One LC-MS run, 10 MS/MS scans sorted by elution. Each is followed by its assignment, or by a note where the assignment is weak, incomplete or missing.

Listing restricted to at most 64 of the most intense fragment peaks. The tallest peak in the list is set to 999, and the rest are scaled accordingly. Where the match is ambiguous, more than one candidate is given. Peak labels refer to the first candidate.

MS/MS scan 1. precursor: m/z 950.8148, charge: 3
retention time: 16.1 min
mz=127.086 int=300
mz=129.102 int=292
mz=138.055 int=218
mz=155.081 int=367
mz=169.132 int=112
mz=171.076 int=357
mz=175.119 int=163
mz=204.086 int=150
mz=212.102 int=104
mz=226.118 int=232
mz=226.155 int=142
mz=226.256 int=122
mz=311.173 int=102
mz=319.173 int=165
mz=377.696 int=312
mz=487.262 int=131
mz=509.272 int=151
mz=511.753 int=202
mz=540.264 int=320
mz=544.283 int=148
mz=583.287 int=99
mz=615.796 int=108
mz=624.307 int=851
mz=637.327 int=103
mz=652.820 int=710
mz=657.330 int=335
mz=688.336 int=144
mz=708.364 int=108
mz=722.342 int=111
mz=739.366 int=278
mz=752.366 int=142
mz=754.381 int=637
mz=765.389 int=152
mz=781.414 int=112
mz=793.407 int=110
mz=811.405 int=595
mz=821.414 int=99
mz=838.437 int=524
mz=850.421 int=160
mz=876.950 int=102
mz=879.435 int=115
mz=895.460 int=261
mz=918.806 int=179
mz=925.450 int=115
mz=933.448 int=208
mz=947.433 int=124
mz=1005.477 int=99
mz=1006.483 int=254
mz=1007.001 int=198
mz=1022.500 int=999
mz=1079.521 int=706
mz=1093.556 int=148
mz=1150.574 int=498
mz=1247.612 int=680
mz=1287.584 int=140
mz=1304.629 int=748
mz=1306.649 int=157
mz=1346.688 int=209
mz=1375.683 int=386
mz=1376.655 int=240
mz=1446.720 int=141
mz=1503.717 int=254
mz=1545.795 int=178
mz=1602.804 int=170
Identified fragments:
624.307 → y14++
1304.629 → y15
652.820 → y15++
1247.612 → y14
1150.574 → y13
1375.683 → y16
155.081 → b2
127.086 → a2
1503.717 → y18
1006.483 → y24++
226.118 → b5-H2O++
1602.804 → y19
319.173 → y3
175.119 → y1
850.421 → y20++
509.272 → internal-PVGPTG
544.283 → y6
688.336 → y16++
226.155 → internal-PK
752.366 → y18++
1446.720 → y17
1287.584 → y15-NH3
487.262 → y5
615.796 → y14-NH3++
212.102 → internal-PN
311.173 → internal-GPVG
583.287 → b6
First choice: GPKGENGPVGPTGPVGAAGPSGPNGPPGPAGSR picked at isotope +3
Estimated probability: 85%

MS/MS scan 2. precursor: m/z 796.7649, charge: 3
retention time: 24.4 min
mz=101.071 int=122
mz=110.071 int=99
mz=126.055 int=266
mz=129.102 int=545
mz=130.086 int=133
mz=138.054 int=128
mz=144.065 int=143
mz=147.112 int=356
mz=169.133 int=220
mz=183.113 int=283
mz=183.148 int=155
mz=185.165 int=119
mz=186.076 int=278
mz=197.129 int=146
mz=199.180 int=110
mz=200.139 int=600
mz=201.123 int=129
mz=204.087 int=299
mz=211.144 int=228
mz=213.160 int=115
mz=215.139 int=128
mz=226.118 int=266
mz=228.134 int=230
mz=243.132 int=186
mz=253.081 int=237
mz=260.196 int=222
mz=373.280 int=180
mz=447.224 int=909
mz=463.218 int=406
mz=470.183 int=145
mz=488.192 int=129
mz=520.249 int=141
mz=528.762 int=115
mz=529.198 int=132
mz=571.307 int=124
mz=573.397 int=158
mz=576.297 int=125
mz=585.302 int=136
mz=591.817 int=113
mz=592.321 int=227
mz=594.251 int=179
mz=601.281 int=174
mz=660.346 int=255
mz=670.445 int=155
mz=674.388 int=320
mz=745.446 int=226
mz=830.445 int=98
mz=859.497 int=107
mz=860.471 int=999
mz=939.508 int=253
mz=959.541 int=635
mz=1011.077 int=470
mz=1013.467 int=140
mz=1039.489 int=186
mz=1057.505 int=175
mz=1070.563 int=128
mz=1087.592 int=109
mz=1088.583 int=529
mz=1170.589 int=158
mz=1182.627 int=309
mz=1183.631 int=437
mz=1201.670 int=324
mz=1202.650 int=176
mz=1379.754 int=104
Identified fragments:
860.471 → y8
959.541 → y9
200.139 → a2
129.102 → y1-H2O
1088.583 → y10
147.112 → y1
1201.670 → y11
228.134 → b2
745.446 → y7
260.196 → y2
373.280 → y3
1057.505 → b10-NH3
573.397 → y5
1170.589 → b11-NH3
585.302 → b11-H2O++
130.086 → y1-NH3
1070.563 → y10-H2O
101.071 → a1
528.762 → b10-H2O++
First choice: QVGNM(+15.99)TKPTTIIEVN(+0.98)GDTVIIK
Estimated probability: 80%
Alternatives: QVGNMTKP(+15.99)TTIIEVN(+0.98)GDTVIIK (confidence 10%)

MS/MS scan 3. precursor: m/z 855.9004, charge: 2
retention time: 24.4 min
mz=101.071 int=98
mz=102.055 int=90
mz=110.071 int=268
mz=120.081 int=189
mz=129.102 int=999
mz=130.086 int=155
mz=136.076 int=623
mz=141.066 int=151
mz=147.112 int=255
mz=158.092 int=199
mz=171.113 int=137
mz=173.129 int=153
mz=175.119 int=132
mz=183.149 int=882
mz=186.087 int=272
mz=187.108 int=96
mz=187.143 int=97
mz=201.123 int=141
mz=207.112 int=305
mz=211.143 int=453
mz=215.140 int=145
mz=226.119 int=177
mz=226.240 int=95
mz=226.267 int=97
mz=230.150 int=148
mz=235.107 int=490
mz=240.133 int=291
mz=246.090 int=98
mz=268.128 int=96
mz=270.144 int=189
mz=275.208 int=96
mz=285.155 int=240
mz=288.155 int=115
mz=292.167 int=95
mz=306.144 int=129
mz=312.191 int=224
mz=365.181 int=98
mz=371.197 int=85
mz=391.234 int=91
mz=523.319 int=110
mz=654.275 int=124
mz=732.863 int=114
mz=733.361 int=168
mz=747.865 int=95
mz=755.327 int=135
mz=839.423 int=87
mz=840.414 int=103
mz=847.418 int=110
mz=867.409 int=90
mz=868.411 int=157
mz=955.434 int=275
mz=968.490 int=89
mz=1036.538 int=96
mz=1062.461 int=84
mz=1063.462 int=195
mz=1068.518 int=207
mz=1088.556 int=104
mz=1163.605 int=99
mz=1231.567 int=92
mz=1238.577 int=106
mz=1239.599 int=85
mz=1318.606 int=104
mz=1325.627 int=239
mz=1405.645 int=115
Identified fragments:
129.102 → y1-H2O
136.076 → Y immonium
235.107 → b2
207.112 → a2
955.434 → y8
147.112 → y1
1068.518 → y9
868.411 → y7
130.086 → y1-NH3
306.144 → b3
654.275 → y5
1405.645 → y12
1318.606 → y11
365.181 → y2
First choice: YAASSYLSLTSSDW(+31.99)K
Estimated probability: 90%

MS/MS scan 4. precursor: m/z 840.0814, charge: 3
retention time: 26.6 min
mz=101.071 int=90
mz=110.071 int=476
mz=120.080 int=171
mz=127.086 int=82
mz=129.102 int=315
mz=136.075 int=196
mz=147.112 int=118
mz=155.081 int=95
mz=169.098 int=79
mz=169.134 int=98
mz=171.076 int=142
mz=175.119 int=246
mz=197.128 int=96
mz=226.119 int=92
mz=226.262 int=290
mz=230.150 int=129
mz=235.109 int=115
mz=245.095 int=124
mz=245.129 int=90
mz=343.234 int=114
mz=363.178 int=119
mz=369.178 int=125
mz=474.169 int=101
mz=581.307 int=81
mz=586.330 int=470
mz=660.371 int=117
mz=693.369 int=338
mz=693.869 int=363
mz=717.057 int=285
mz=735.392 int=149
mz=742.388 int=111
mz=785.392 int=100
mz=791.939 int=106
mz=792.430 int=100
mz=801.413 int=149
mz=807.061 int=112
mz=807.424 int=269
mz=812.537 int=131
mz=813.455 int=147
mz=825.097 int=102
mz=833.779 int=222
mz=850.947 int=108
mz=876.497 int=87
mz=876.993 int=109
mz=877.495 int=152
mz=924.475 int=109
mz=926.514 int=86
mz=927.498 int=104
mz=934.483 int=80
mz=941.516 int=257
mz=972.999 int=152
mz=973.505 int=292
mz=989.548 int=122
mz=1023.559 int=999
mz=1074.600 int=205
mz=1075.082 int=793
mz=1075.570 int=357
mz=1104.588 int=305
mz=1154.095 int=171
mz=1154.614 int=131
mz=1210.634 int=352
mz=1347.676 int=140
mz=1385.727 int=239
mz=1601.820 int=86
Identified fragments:
1023.559 → y9
110.071 → H immonium
693.869 → y13++ M+1
693.369 → y13++
973.505 → y18++ M+1
175.119 → y1
1385.727 → y13
136.075 → Y immonium
120.080 → F immonium
972.999 → y18++
801.413 → y15++
363.178 → y6-NH3++
742.388 → y6
924.475 → y17++
850.947 → y16++
169.134 → a2
197.128 → b2
226.119 → internal-PGA
1601.820 → y15
926.514 → y8
First choice: VPM(+15.99)DNPFVSEPGAHPAIYAYGIR picked at isotope +1
Estimated probability: 85%

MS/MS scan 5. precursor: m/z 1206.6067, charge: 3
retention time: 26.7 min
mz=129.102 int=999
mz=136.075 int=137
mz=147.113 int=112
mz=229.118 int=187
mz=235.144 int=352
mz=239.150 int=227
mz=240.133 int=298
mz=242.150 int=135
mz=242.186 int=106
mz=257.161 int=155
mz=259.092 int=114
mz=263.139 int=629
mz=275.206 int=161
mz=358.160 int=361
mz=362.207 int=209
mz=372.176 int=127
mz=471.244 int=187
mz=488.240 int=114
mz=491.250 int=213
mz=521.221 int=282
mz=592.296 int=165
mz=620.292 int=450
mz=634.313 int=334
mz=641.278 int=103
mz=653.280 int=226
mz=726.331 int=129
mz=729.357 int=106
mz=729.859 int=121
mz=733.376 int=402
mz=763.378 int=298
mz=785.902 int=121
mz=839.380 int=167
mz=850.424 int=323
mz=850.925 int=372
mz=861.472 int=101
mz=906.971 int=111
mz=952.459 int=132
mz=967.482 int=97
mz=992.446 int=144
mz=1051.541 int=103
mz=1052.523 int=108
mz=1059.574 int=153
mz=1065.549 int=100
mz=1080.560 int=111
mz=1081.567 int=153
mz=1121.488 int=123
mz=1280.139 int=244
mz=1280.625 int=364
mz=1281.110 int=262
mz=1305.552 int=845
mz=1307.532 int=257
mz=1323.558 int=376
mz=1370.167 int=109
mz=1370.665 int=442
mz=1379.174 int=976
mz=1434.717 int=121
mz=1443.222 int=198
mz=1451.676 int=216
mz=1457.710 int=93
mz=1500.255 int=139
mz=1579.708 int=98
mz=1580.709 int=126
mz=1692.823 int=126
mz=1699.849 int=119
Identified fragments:
129.102 → y1-H2O
1379.174 → y23++
1305.552 → y10-H2O
263.139 → b2
620.292 → b5
1370.665 → y23-NH3++
733.376 → b6
1323.558 → y10
850.925 → b15++ M+1
358.160 → internal-VEE
235.144 → a2
850.424 → b15++
763.378 → y6
521.221 → internal-YVEE
653.280 → y10-H2O++
491.250 → b4
362.207 → b3
1443.222 → y24++
471.244 → internal-VEEL
229.118 → internal-VE
592.296 → a5
275.206 → y2
257.161 → internal-QK
1059.574 → b9
992.446 → y8
136.075 → Y immonium
242.150 → internal-LQ
726.331 → y11++
372.176 → internal-EEL
1580.709 → y12 M+1
1121.488 → y9
1434.717 → y24-NH3++
785.902 → b14++
729.859 → b13++ M+1
1699.849 → b15
259.092 → internal-EE
147.113 → y1
906.971 → b16++
1370.167 → y23-H2O++
729.357 → b13++
242.186 → internal-LK
641.278 → internal-PEGDLE
861.472 → b7
1579.708 → y12
1457.710 → b13
First choice: VYVEELKPTPEGDLEILLQKW(+15.99)ENDEC(+57.02)AQKK
Estimated probability: 90%

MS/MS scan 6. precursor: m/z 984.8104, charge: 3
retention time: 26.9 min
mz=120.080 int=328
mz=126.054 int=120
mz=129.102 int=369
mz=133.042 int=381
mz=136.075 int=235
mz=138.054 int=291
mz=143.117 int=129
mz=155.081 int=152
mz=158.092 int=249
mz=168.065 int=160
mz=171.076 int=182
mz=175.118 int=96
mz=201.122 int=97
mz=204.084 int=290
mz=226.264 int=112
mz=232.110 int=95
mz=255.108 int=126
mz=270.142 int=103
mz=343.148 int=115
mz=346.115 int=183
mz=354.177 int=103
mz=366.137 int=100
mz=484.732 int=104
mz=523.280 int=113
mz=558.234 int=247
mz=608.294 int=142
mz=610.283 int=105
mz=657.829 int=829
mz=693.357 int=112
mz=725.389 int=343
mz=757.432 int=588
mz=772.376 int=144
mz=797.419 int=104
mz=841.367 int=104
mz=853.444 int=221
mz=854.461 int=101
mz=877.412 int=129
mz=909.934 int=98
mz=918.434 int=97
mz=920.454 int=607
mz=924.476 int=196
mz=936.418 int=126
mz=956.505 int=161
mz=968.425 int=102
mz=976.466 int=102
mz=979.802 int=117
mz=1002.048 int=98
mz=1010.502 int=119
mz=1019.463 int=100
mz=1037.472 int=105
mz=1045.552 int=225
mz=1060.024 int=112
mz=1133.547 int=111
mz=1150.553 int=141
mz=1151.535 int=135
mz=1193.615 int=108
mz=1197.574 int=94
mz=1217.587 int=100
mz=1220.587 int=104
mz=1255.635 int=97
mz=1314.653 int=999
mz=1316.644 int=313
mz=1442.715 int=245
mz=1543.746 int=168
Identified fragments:
1314.653 → y11
657.829 → y11++
757.432 → y6
133.042 → C(cam) immonium
120.080 → F immonium
158.092 → a2
558.234 → internal-PGN(+0.98)C(+57.02)K
1442.715 → y13
1045.552 → y8
346.115 → b3
1543.746 → y14
772.376 → y14++
1150.553 → b10
936.418 → b8
523.280 → y8++
693.357 → y12++
1037.472 → b9
1019.463 → b9-H2O
1217.587 → y10
First choice: NAC(+57.02)VDKFTTLC(+57.02)VTGAPGN(+0.98)C(+57.02)KPWSLRV
Estimated probability: 90%

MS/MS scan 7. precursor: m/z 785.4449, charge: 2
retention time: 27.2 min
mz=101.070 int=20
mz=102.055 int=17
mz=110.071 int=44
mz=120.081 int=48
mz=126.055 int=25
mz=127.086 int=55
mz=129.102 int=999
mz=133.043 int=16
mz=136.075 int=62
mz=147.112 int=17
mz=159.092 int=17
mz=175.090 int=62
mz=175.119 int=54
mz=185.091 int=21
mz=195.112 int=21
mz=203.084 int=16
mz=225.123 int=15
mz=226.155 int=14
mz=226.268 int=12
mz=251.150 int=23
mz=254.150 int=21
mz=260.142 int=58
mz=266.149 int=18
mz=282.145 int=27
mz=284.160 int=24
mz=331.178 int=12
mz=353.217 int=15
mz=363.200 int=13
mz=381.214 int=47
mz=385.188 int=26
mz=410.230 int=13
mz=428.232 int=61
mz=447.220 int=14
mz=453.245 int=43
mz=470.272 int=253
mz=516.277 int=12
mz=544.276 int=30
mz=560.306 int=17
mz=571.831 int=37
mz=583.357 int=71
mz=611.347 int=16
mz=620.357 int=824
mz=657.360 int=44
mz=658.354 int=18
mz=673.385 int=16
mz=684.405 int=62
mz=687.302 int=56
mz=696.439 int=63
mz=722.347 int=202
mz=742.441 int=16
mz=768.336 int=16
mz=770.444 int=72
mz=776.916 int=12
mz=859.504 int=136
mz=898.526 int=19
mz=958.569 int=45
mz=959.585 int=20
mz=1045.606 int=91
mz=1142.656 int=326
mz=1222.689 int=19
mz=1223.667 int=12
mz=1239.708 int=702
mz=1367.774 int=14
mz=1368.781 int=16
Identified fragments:
620.357 → y11++
1239.708 → y11
1142.656 → y10
470.272 → y4
859.504 → y7
1045.606 → y9
583.357 → y5
696.439 → y6
175.090 → a2
136.075 → Y immonium
684.405 → y12++
428.232 → b4
260.142 → internal-MK
175.119 → y1
381.214 → internal-PPSV
958.569 → y8
657.360 → internal-PPSVYL
453.245 → y4-NH3
571.831 → y10++
544.276 → internal-PPSVY
282.145 → internal-PPS
284.160 → internal-PSV
185.091 → internal-PS
195.112 → internal-PP
1222.689 → y11-NH3
266.149 → internal-PSV-H2O
560.306 → internal-PSVYL
203.084 → b2
611.347 → y11-H2O++
226.155 → internal-KP
331.178 → b3
First choice: AMKPPSVYLLPPTR
Estimated probability: 99%

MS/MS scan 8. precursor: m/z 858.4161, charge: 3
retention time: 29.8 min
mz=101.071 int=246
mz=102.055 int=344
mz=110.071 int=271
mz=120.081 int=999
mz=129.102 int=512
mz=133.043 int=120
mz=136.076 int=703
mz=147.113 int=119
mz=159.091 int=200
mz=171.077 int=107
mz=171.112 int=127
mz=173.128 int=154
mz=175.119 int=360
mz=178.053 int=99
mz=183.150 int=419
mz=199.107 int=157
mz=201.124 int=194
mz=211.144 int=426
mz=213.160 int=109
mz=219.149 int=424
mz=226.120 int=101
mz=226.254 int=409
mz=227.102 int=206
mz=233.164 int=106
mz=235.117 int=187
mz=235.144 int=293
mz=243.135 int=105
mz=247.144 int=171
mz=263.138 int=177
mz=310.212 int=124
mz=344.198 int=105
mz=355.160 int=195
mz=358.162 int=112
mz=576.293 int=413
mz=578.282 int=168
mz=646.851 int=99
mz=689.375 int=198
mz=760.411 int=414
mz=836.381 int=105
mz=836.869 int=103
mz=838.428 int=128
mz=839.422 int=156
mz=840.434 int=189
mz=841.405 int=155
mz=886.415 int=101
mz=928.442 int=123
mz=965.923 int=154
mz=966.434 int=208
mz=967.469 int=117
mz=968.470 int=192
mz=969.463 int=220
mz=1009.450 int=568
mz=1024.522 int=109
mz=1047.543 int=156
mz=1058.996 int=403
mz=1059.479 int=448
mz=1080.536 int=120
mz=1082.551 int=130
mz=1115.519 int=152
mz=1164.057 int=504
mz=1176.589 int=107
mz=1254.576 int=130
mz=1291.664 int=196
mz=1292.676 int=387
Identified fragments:
120.081 → F immonium
1009.450 → y19++
1164.057 → y22++
219.149 → a2
760.411 → y7
576.293 → y5
1058.996 → y20++
175.119 → y1
102.055 → E immonium
689.375 → y6
247.144 → b2
1047.543 → y10
965.923 → y18++
1115.519 → y21++
310.212 → internal-PLV
133.043 → C(cam) immonium
1176.589 → y11
344.198 → b3
836.381 → y16++
First choice: VFPLVSC(+57.02)VSSPSDESTVALGC(+57.02)LAR with a sodium ion in place of a proton (+21.982 Da) (unlocalised)
Estimated probability: 90%

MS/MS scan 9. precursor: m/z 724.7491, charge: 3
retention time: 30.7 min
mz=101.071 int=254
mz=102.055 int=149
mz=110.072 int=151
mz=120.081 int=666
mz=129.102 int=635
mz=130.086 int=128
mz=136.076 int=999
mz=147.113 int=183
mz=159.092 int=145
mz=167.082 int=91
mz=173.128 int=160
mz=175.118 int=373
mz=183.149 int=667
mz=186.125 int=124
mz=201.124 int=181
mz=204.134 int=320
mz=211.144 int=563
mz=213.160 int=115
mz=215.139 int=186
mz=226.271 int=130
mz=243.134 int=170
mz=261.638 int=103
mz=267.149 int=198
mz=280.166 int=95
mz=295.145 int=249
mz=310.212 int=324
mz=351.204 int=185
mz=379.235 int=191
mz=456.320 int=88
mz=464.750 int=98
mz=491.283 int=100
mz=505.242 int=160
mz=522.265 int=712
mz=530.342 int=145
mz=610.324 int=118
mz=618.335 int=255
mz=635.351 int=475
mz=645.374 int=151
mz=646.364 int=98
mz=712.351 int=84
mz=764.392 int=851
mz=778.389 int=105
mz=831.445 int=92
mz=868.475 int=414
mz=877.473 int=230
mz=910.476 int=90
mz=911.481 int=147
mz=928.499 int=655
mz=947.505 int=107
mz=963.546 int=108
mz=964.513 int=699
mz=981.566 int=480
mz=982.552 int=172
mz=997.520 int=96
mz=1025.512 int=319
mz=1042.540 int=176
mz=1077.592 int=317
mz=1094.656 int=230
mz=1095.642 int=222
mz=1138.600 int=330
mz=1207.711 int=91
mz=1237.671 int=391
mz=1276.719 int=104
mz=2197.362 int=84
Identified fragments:
136.076 → Y immonium
764.392 → y6
522.265 → y4
964.513 → y8
981.566 → b9
635.351 → y5
868.475 → b8
175.118 → y1
1077.592 → y9
618.335 → y5-NH3
877.473 → y7
1094.656 → b10
505.242 → y4-NH3
102.055 → E immonium
963.546 → b9-H2O
261.638 → y4++
491.283 → b9++
1207.711 → b11
456.320 → b4
First choice: KTLLGPEEILLSIEIPYSR picked at isotope +1
Estimated probability: 99%

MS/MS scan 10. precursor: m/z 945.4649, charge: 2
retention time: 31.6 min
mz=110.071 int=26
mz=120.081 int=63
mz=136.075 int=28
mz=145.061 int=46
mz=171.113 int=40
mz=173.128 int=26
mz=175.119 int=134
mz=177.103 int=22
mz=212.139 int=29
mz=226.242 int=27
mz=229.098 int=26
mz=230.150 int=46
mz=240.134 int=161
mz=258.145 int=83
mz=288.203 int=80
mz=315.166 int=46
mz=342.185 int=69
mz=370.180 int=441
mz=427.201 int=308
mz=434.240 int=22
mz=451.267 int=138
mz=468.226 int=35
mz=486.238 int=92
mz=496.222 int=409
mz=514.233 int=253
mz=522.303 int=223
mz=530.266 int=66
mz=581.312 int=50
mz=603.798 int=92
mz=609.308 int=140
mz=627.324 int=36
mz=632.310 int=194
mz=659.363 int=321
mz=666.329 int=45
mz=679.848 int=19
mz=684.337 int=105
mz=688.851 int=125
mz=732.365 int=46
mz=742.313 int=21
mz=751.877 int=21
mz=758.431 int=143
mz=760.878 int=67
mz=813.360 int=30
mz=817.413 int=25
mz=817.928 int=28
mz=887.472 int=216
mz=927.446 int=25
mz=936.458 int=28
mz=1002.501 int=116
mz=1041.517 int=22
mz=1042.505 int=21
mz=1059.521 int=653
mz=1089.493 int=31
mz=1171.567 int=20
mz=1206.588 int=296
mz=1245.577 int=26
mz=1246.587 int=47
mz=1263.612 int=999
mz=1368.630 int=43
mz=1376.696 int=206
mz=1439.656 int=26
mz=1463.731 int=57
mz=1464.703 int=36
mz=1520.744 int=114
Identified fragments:
1263.612 → y11
1059.521 → y9
370.180 → b3
496.222 → b5-H2O
659.363 → y5
427.201 → b4
1206.588 → y10
514.233 → b5
522.303 → y4
887.472 → y7
1376.696 → y12
632.310 → y11++
240.134 → internal-LGS-H2O
758.431 → y6
609.308 → b6-H2O
451.267 → y3
175.119 → y1
688.851 → y12++
1002.501 → y8
1520.744 → y14
684.337 → b7
486.238 → a5
603.798 → y10++
258.145 → internal-LGS
288.203 → y2
342.185 → a3
760.878 → y14++
530.266 → y9++
120.081 → F immonium
1463.731 → y13
1246.587 → y11-NH3
145.061 → internal-GS
732.365 → y13++
315.166 → internal-GSLG
666.329 → b7-H2O
1368.630 → b13
171.113 → internal-LG
936.458 → prec-H2O++
136.075 → Y immonium
110.071 → H immonium
229.098 → a2
1439.656 → b14
817.413 → y15++
1041.517 → y9-H2O
434.240 → y3-NH3
751.877 → y14-H2O++
679.848 → y12-H2O++
First choice: C(+39.99)LLGSLGFGDEVHAYLR
Estimated probability: 75%

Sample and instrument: Peptides were generated by digestion with trypsin. The mass spectrometer was Orbitrap Exploris 480.